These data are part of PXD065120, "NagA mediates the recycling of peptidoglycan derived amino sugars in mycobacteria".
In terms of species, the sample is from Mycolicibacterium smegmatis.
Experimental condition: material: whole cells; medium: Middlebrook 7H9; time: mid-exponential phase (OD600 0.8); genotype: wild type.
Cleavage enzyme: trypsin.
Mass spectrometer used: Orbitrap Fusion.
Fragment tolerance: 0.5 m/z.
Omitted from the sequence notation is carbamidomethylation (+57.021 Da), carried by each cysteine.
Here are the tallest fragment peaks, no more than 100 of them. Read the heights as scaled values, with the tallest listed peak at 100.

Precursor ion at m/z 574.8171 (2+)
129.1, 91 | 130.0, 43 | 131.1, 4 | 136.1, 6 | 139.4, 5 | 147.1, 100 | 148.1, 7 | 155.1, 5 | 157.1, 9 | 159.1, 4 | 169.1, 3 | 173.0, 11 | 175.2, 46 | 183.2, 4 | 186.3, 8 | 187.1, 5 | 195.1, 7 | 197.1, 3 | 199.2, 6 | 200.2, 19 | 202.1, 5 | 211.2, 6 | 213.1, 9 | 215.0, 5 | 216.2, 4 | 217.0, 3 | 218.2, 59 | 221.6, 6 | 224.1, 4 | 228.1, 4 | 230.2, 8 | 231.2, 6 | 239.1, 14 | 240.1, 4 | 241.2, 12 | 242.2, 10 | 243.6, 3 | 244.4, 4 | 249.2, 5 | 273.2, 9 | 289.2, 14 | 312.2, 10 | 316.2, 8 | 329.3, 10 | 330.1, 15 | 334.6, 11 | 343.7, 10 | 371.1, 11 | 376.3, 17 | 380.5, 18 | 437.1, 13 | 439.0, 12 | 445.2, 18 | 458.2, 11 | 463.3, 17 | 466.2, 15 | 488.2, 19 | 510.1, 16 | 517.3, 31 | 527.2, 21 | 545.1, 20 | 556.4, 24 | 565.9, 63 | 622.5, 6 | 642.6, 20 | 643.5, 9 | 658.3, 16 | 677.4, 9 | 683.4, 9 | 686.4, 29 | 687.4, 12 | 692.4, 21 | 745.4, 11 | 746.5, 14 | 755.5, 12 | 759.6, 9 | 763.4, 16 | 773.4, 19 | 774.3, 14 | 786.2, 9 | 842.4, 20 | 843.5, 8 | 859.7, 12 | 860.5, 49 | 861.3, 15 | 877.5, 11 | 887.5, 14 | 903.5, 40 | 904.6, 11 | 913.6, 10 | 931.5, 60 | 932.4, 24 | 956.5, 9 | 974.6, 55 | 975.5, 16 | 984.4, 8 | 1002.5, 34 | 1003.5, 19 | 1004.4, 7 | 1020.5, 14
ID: DRTVTISSAAK
Certainty: almost certain
PTMs: none; Error: -0.0 ppm; Matched intensity: 43%; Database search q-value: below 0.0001; Residues whose order the peaks leave open: T3-V4, T5-I6
Peak labels: y1+ = 147.1, y1-H2O+ = 129.1, precursor-H2O++ = 565.9, b9+ = 931.5, y2+ = 218.2, b8+ = 860.5, b10+ = 1002.5, y10++ = 517.3, b6+ = 686.4, b9+ isotope = 932.4, b8-H2O+ = 842.4, b7+ = 773.4, b10+ isotope = 1003.5, y2-H2O+ = 200.2, y5+ = 463.3, y4+ = 376.3, y3+ = 289.2, b6+ isotope = 687.4, b7-H2O+ = 755.5, y9+ = 877.5, y7+ = 677.4